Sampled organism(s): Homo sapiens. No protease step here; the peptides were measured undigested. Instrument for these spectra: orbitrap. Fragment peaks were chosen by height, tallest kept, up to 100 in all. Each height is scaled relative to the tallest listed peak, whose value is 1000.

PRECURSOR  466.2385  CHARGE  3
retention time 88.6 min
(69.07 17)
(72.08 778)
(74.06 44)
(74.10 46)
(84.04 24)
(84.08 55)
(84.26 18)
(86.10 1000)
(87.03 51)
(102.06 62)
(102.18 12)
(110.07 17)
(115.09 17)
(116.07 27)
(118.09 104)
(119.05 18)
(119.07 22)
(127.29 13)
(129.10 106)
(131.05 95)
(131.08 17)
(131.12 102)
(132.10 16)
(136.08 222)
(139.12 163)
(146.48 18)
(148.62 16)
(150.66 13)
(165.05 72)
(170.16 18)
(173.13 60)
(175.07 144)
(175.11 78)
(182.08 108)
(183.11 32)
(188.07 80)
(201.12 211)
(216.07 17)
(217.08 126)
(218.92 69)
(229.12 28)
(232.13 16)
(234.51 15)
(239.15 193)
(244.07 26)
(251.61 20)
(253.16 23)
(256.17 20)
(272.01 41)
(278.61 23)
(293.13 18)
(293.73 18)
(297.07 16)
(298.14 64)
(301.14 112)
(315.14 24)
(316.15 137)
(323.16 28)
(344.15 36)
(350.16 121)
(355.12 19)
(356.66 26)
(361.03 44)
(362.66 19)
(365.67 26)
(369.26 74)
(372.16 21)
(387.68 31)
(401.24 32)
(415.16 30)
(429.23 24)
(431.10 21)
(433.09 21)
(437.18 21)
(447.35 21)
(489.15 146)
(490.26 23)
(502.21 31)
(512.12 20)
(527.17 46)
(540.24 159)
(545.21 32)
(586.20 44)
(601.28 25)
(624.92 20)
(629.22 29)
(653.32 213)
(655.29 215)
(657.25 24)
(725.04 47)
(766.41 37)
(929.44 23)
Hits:
1) VTDISDLIRDSY (confidence 0.99)
Chemical formula: C60H97N15O23
Calculated monoisotopic mass: 1395.6882 Da
Mass error: +3.9 ppm
Bond coverage: 7 of 11
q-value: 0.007
Source protein: TBC1 domain family member 8 (TBC1D8, O95759)
Residues: 757-768
Protein's organism: Homo sapiens
Residues the ladder does not order: V1-T2, S5-D6, R9-S11
Peaks accounted for:
182.08: y1
540.24: y4
653.32: y5
766.41: y6
201.12: b2
316.15: b3
429.23: b4
183.11: b2-H2O
298.14: b3-H2O
173.13: a2
401.24: a4
217.08: internal TD
229.12: internal DI
72.08: immonium V
74.06: immonium T
86.10: immonium L/I
136.08: immonium Y